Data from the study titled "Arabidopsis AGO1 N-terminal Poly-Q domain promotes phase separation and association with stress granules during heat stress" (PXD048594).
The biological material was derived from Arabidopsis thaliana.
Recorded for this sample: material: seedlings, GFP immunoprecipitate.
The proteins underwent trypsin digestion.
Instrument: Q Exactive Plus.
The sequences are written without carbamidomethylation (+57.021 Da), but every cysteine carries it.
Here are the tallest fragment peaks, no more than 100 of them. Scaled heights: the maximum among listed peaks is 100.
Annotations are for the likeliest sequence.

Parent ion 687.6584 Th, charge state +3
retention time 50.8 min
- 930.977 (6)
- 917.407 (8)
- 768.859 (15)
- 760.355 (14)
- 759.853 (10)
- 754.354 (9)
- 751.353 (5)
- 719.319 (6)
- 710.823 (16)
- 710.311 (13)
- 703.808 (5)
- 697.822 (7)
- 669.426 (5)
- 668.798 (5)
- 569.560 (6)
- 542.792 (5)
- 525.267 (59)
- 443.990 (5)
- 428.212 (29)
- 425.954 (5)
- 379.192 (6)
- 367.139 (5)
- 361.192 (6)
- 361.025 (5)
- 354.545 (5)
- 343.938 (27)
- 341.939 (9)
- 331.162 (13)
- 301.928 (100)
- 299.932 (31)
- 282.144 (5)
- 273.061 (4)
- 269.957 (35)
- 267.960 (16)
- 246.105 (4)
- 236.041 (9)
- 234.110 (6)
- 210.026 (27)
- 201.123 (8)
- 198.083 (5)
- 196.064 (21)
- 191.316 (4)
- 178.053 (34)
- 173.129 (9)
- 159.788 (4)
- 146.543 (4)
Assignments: 234.110 y_3 +SGA; 331.162 y_4 +P; 428.212 y_5 +P; 525.267 y_6 +P; 201.123 b_2 +LS; 668.798 b_13^2; 719.319 b_14^2 +T; 768.859 b_15^2 +V; 710.311 b_14-H2O^2; 759.853 b_15-H2O^2; 173.129 a_2; 282.144 PPS internal; 760.355 b_15-H2O^2 M+1
Possible sequences:
1. LSSSKDKSDSDDATVPPPSGA: 90%
Modifications: none; Monoisotopic mass: 2059.9546 Da; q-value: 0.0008; Protein: At3g63160 (OEP6, Q9M1X3); Location: 49-69; Protein's organism: Arabidopsis thaliana